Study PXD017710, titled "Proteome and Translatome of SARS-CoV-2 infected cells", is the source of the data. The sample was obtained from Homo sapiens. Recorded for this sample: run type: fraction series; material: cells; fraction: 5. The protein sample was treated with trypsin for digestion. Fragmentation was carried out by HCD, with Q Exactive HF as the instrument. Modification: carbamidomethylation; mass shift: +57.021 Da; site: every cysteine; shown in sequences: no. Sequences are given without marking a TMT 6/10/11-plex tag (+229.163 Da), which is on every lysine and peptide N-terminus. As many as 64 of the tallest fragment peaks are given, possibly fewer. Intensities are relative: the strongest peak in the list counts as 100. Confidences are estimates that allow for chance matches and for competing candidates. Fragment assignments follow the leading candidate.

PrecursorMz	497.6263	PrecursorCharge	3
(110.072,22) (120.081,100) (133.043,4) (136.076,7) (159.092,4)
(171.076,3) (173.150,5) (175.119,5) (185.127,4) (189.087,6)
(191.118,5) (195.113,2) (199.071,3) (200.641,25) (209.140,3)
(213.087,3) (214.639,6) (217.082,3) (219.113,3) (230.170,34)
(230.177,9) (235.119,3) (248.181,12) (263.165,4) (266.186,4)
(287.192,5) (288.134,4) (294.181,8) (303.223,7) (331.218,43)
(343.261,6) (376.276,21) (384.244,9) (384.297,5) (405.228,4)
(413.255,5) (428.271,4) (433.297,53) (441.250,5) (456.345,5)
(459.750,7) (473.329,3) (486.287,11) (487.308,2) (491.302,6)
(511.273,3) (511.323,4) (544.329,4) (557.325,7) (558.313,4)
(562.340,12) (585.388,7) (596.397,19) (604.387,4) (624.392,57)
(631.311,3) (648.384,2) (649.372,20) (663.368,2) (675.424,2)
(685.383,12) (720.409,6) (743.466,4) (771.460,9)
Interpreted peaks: 376.276 [y1 +K]; 433.297 [y2 +G]; 562.340 [y3 +E]; 649.372 [y4 +S]; 720.409 [y5 +A]; 331.218 [b1 +T]; 428.271 [b2 +P]; 624.392 [b4 +PV]; 771.460 [b5 +F]; 544.329 [y3-18]; 303.223 [a1]; 596.397 [a4]; 743.466 [a5]; 189.087 [internal-SE-28]; 191.118 [internal-FA-28]; 195.113 [internal-PP]; 199.071 [internal-SE-18]; 217.082 [internal-SE]; 219.113 [internal-FA]; 294.181 [internal-PPV]; 441.250 [internal-PPVF]; 631.311 [internal-PVFASE]; 120.081 [imm(F)]; 230.170 [tag ion]
First choice: TPPVFASEGK, probability 0.99
Molecular formula: C63[13C]8H113N13[15N]2O19
Monoisotopic mass: 1489.8546 Da
Share of listed intensity explained: 64%
Bond coverage: 8 of 9
Protein's organism: Homo sapiens
Stretches of unproven order: P3-V4